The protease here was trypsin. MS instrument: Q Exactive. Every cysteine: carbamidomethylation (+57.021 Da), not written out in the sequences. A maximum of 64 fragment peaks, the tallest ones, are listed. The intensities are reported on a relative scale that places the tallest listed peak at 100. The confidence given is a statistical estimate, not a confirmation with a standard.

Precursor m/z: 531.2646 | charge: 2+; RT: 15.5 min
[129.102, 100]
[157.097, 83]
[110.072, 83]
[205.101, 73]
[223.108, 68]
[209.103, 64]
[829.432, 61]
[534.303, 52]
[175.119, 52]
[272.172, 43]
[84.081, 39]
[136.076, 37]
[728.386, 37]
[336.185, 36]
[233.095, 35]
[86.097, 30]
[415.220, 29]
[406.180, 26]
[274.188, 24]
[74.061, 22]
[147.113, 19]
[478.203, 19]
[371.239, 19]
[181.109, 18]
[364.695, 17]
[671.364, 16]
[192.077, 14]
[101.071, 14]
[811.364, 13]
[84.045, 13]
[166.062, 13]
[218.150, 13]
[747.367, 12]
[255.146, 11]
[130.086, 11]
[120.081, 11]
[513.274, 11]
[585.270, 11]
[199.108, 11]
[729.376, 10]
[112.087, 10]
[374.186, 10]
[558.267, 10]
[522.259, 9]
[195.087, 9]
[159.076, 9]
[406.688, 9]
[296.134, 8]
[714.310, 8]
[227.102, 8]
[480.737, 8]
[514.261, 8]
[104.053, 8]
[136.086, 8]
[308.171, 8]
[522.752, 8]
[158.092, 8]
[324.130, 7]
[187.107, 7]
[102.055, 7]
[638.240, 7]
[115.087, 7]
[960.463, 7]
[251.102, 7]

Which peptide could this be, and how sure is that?
TMTGHYVPR
Estimated probability: 99%

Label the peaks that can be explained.
mz,ion
74.061,a1
104.053,M immonium
110.072,H immonium
112.087,R-NH3 immonium
136.076,Y immonium
158.092,y1-NH3
159.076,int TG
175.119,y1
195.087,int GH
205.101,a2
233.095,b2
255.146,y2-NH3
272.172,y2
296.134,int TGH
336.185,y5^2
364.695,y6^2
371.239,y3
415.220,y7^2
480.737,y8^2
522.259,precursor-H2O^2
522.752,precursor-NH3^2
534.303,y4
671.364,y5
728.386,y6
829.432,y7

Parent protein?
Isoleucine--tRNA ligase (ileS, Q1CZ22), residues 80 to 88.